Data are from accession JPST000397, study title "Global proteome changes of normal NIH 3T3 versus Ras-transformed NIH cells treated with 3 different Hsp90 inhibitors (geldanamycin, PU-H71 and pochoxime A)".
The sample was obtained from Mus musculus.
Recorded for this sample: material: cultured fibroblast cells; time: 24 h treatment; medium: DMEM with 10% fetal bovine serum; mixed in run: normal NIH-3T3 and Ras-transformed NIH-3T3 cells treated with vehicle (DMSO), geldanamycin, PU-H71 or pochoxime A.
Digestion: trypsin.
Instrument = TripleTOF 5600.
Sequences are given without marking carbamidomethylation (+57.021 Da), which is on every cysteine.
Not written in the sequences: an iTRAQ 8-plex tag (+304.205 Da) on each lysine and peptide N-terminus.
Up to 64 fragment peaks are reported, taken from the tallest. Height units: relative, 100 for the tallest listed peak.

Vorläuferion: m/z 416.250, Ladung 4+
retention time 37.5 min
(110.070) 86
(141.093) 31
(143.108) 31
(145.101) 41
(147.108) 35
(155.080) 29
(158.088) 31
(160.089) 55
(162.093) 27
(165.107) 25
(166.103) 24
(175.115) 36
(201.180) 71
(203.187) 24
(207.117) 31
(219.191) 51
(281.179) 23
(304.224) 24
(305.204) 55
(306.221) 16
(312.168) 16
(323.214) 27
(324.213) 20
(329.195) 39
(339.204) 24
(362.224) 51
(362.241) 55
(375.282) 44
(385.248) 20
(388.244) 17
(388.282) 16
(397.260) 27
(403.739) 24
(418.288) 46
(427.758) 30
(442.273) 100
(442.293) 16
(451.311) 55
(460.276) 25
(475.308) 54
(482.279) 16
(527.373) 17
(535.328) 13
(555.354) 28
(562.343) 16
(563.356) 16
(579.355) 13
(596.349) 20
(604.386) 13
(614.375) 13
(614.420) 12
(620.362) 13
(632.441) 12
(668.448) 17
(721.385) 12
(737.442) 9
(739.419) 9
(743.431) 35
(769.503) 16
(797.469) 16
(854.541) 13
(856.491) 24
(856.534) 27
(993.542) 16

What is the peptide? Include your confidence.
* GLPPHLFGPLGPR - 99%

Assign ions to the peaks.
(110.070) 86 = imm(H)
(141.093) 31 = unassigned
(143.108) 31 = unassigned
(145.101) 41 = unassigned
(147.108) 35 = unassigned
(155.080) 29 = unassigned
(158.088) 31 = unassigned
(160.089) 55 = unassigned
(162.093) 27 = unassigned
(165.107) 25 = unassigned
(166.103) 24 = unassigned
(175.115) 36 = unassigned
(201.180) 71 = unassigned
(203.187) 24 = unassigned
(207.117) 31 = unassigned
(219.191) 51 = unassigned
(281.179) 23 = unassigned
(304.224) 24 = unassigned
(305.204) 55 = unassigned
(306.221) 16 = unassigned
(312.168) 16 = y3-NH3
(323.214) 27 = unassigned
(324.213) 20 = unassigned
(329.195) 39 = y3
(339.204) 24 = unassigned
(362.224) 51 = unassigned
(362.241) 55 = b1
(375.282) 44 = unassigned
(385.248) 20 = unassigned
(388.244) 17 = unassigned
(388.282) 16 = unassigned
(397.260) 27 = unassigned
(403.739) 24 = b5^2
(418.288) 46 = unassigned
(427.758) 30 = unassigned
(442.273) 100 = y4
(442.293) 16 = unassigned
(451.311) 55 = unassigned
(460.276) 25 = unassigned
(475.308) 54 = unassigned
(482.279) 16 = unassigned
(527.373) 17 = unassigned
(535.328) 13 = unassigned
(555.354) 28 = unassigned
(562.343) 16 = b8^2
(563.356) 16 = unassigned
(579.355) 13 = unassigned
(596.349) 20 = y6
(604.386) 13 = unassigned
(614.375) 13 = unassigned
(614.420) 12 = unassigned
(620.362) 13 = unassigned
(632.441) 12 = unassigned
(668.448) 17 = unassigned
(721.385) 12 = unassigned
(737.442) 9 = unassigned
(739.419) 9 = unassigned
(743.431) 35 = y7
(769.503) 16 = unassigned
(797.469) 16 = unassigned
(854.541) 13 = unassigned
(856.491) 24 = y8
(856.534) 27 = unassigned
(993.542) 16 = unassigned

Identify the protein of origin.
E3 ubiquitin-protein ligase TRIP12 (Trip12, G5E870), residues 416 to 428.